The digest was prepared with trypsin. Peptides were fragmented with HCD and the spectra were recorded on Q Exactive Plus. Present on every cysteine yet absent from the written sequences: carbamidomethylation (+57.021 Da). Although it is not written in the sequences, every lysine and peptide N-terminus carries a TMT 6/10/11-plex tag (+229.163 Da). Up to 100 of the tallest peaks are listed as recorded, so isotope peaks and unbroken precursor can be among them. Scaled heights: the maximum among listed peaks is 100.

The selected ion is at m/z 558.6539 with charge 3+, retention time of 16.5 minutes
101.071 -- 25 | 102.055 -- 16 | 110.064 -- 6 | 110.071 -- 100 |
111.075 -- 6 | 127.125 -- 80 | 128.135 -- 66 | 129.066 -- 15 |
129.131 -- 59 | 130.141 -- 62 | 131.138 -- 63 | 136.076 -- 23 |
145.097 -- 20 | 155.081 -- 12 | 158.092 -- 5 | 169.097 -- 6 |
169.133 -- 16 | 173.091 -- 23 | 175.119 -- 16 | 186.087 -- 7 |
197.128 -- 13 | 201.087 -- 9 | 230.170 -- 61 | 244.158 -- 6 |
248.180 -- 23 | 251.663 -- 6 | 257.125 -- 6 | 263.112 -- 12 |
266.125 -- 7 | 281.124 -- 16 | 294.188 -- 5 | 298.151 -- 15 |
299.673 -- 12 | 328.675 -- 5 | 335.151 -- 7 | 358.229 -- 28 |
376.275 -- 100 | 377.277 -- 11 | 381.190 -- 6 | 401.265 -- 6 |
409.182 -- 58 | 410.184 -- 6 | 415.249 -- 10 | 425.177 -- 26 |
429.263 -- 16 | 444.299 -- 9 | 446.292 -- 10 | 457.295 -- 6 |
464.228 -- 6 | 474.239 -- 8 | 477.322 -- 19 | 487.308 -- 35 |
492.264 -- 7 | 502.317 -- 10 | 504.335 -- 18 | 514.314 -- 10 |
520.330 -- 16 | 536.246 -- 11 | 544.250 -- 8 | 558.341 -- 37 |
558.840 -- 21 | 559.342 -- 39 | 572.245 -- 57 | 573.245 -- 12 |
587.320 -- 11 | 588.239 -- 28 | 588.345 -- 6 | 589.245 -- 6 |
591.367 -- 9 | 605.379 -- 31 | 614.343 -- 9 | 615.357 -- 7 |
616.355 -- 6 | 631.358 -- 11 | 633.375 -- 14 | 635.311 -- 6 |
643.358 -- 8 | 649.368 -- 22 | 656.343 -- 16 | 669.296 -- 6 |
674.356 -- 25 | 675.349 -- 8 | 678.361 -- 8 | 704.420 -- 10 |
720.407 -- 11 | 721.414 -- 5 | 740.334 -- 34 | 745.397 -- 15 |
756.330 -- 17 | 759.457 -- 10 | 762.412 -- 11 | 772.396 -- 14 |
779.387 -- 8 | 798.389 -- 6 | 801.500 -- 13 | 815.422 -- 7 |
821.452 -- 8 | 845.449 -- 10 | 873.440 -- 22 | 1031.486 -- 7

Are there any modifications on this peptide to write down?
No modification to report.

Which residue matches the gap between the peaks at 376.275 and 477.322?
They sit 101.047 apart, and that matches threonine (T) (residue mass 101.048).

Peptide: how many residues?
The peptide has 11 residues.

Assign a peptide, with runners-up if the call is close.
* EDLSAQPVQTK (confidence 0.99)

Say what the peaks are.
* 101.071 = Q immonium
* 102.055 = E immonium
* 127.125 = reporter
* 128.135 = reporter
* 129.131 = reporter
* 130.141 = reporter
* 131.138 = reporter
* 230.170 = intact tag
* 294.188 = y3-H2O++
* 376.275 = y1+
* 377.277 = y1+ M+1
* 474.239 = b2+
* 477.322 = y2+
* 587.320 = b3+
* 588.345 = y3-NH3+
* 605.379 = y3+
* 649.368 = y10-H2O++
* 656.343 = b4-H2O+
* 674.356 = b4+
* 745.397 = b5+
* 801.500 = y5+
* 845.449 = a6+
* 873.440 = b6+

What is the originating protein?
Zona occludens protein 1 (TJP1, A0A8V1A0B4), residues 818 to 828.

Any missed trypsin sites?
Zero missed sites.

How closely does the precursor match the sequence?
With a calculated m/z of 558.6540, the error comes to -0.2 ppm.

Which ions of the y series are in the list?
y1, y2, y3 and y5.